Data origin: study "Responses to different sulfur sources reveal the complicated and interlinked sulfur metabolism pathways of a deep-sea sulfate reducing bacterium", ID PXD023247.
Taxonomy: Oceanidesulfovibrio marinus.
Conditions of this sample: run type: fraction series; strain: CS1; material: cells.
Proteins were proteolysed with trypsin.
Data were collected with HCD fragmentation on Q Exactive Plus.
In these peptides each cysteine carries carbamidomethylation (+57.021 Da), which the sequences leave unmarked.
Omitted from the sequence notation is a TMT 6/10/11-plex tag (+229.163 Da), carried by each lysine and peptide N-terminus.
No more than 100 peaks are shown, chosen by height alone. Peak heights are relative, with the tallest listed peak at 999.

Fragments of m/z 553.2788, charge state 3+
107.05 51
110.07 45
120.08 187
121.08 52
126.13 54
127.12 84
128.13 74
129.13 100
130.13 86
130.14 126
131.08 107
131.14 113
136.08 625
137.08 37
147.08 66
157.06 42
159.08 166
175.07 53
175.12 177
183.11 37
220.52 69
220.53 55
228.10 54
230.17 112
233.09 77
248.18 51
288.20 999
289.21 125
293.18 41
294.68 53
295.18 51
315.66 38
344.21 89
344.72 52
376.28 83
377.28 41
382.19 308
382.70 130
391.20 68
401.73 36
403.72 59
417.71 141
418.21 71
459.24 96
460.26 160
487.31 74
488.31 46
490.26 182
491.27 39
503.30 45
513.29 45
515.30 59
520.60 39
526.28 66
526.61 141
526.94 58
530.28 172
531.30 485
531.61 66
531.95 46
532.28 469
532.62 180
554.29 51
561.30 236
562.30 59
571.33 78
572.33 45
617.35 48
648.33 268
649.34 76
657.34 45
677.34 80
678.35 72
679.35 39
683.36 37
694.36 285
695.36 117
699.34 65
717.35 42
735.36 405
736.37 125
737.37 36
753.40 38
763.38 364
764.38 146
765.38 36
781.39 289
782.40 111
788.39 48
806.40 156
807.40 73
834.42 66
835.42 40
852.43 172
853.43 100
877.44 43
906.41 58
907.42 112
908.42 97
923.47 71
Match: TEAYSAASSASDIR
Estimated confidence: 0.99
Formula: C66[13C]4H113N18[15N]O27
Monoisotopic mass: 1656.8158 Da
Precursor error: -0.7 ppm
Explained intensity: 64%
Cleavages seen: 11 of 13
Observed mass: 1656.815 Da
Annotated peaks:
126.13 → reporter
127.12 → reporter
128.13 → reporter
129.13 → reporter
130.13 → reporter
130.14 → reporter
131.08 → int(SA-28)
131.14 → reporter
136.08 → immonium Y
137.08 → immonium Y isotope
147.08 → int(SS-28)
157.06 → int(SS-18)
159.08 → int(SA)
175.07 → int(SS)
175.12 → y1
230.17 → cleaved tag
288.20 → y2
289.21 → y2 isotope
315.66 → y6-18^2
460.26 → b2
490.26 → y4
491.27 → y4 isotope
503.30 → a3
513.29 → b3-18
531.30 → b3
561.30 → y5
562.30 → y5 isotope
648.33 → y6
649.34 → y6 isotope
694.36 → b4
695.36 → b4 isotope
717.35 → y7-18
735.36 → y7
736.37 → y7 isotope
737.37 → y7 2nd isotope
753.40 → a5
763.38 → b5-18
764.38 → b5-18 isotope
765.38 → b5-18 2nd isotope
781.39 → b5
782.40 → b5 isotope
788.39 → y8-18
806.40 → y8
807.40 → y8 isotope
834.42 → b6-18
835.42 → b6-18 isotope
852.43 → b6
853.43 → b6 isotope
877.44 → y9
923.47 → b7